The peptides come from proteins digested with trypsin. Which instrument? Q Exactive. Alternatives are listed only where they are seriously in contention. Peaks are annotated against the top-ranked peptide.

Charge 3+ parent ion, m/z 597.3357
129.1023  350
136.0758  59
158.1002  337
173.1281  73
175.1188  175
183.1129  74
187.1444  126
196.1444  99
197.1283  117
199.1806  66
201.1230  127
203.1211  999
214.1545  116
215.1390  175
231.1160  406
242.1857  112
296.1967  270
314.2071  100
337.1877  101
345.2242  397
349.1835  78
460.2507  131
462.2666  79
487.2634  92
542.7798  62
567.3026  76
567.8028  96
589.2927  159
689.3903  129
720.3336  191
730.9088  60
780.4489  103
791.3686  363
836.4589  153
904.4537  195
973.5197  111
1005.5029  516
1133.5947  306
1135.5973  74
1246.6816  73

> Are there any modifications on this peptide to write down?
None to report.

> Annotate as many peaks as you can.
175.1188  y1+ +R
345.2242  y3+ +GL
460.2507  y4+ +D
589.2927  y5+ +E
720.3336  y6+ +M
791.3686  y7+ +A
904.4537  y8+ +I
1005.5029  y9+ +T
1133.5947  y10+ +K
567.3026  y10++
1246.6816  y11+ +I
730.9088  y13++ +TL
780.4489  y14++ +V
231.1160  b2+ +MV
203.1211  a2+
173.1281  internal-VT-CO
183.1129  internal-VT-H2O
187.1444  internal-TL-CO
197.1283  internal-TL-H2O
201.1230  internal-VT
215.1390  internal-TL
242.1857  internal-IK
296.1967  internal-VTL-H2O
314.2071  internal-VTL
567.8028  y10++ isotope

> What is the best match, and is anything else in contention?
MVVTLIKTIAMEDGLR (confidence 99%)

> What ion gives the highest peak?
The annotation at m/z 203.1211 is a2+, which stands for the first 2 residues (MV), charge 1+, minus CO.

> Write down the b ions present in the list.
b2.